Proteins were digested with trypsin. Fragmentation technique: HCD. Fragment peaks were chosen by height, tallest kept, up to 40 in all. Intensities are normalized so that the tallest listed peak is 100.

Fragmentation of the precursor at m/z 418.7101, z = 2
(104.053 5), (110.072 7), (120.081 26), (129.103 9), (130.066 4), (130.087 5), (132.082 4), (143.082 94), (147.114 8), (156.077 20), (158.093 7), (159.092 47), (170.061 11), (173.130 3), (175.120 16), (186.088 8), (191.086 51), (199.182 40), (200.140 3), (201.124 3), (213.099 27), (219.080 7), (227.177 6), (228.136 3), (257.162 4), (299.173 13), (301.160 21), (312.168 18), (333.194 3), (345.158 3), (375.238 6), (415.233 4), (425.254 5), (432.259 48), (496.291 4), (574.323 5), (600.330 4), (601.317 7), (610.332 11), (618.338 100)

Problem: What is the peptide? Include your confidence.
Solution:
#1 SMWGTVR, 0.99

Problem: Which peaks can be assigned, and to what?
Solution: 618.338 (y5); 191.086 (a2); 432.259 (y4); 159.092 (immonium W); 301.160 (y5-NH3^2+); 175.120 (y1); 601.317 (y5-NH3); 219.080 (b2); 158.093 (y1-NH3); 375.238 (y3); 104.053 (immonium M); 257.162 (y2-NH3); 600.330 (y5-H2O); 415.233 (y4-NH3); 201.124 (internal TV); 173.130 (internal TV-CO); 345.158 (internal WGT)